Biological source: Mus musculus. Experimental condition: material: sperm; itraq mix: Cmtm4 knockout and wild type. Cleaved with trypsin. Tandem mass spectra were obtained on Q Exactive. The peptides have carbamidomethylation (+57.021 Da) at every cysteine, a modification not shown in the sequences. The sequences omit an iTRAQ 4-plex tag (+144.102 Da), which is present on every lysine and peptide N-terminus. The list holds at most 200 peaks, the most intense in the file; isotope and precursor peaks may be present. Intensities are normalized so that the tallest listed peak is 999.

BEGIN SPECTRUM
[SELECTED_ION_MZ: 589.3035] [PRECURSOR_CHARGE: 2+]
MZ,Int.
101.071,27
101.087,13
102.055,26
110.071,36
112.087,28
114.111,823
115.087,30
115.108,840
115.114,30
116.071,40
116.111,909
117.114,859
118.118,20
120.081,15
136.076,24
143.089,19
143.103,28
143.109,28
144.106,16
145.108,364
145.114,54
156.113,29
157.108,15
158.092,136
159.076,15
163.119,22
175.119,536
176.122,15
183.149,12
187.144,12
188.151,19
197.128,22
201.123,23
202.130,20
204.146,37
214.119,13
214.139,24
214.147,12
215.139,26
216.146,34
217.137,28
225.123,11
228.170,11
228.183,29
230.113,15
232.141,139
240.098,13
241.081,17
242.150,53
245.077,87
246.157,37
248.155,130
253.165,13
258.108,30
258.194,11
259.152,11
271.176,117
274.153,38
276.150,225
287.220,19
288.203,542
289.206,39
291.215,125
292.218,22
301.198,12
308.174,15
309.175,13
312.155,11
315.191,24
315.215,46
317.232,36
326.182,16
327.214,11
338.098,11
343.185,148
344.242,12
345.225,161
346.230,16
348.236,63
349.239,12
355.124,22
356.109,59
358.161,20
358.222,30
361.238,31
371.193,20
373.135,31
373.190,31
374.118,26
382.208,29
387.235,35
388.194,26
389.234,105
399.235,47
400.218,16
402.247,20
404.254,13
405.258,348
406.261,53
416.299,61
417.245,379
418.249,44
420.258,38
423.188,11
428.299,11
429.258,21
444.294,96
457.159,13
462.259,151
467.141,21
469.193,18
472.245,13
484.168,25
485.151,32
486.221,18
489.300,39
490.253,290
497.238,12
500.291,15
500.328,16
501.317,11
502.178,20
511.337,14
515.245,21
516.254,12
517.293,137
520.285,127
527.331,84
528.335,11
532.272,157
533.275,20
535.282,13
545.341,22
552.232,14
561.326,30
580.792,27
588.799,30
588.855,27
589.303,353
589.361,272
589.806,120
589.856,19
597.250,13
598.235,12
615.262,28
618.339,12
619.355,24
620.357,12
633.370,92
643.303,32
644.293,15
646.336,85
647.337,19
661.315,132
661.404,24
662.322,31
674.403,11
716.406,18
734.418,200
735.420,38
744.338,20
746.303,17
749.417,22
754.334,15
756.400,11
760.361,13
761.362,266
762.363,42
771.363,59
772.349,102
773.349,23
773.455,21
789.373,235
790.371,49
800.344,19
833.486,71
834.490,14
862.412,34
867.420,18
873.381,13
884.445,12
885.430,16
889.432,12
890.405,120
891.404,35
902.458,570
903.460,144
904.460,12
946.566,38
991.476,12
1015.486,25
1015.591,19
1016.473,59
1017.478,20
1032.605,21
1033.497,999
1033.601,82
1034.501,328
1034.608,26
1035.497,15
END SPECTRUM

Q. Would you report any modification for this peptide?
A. No.

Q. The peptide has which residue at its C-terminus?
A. Arginine, R.

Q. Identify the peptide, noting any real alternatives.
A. MLQEDELR
Estimated probability: 99%
Not ruled out: none

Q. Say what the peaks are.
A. immonium Q at 101.071; immonium E at 102.055; immonium R-NH3 at 112.087; reporter at 114.111; reporter at 115.108; reporter at 115.114; reporter at 116.111; reporter at 117.114; reporter isotope at 118.118; cleaved tag at 145.108; y1-H2O at 157.108; y1-NH3 at 158.092; y1 at 175.119; y1 isotope at 176.122; internal QE-CO at 230.113; internal QE-H2O at 240.098; internal LQ at 242.150; internal ED at 245.077; a1 at 248.155; internal QE at 258.108; y2-NH3 at 271.176; b1 at 276.150; y2 at 288.203; y2 isotope at 289.206; internal QED-H2O at 355.124; internal EDE-H2O at 356.109; internal DEL at 358.161; a2 at 361.238; internal LQE at 371.193; internal QED at 373.135; internal EDE at 374.118; b2 at 389.234; y3-H2O at 399.235; y3-NH3 at 400.218; y3 at 417.245; y3 isotope at 418.249; internal LQED at 486.221; a3 at 489.300; internal QEDE at 502.178; y4-NH3 at 515.245; b3 at 517.293; y4 at 532.272; y4 isotope at 533.275; precursor-NH3^2+ at 580.792; precursor^2+ at 589.303; precursor^2+ isotope at 589.806; a4 at 618.339; y5-H2O at 643.303; y5-NH3 at 644.293; b4 at 646.336; b4 isotope at 647.337; y5 at 661.315; y5 isotope at 662.322; b5-NH3 at 744.338; b5 at 761.362; b5 isotope at 762.363; y6-H2O at 771.363; y6-NH3 at 772.349; y6-NH3 isotope at 773.349; y6 at 789.373; y6 isotope at 790.371; a6 at 862.412; b6-NH3 at 873.381; y7-H2O at 884.445; y7-NH3 at 885.430; b6 at 890.405; b6 isotope at 891.404; y7 at 902.458; y7 isotope at 903.460; y7 2nd isotope at 904.460

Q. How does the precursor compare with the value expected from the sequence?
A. That is an error of -0.5 ppm, since the calculated m/z is 589.3038.

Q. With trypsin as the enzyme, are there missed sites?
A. Zero missed sites.

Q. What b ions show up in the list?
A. b1, b2, b3, b4, b5 and b6.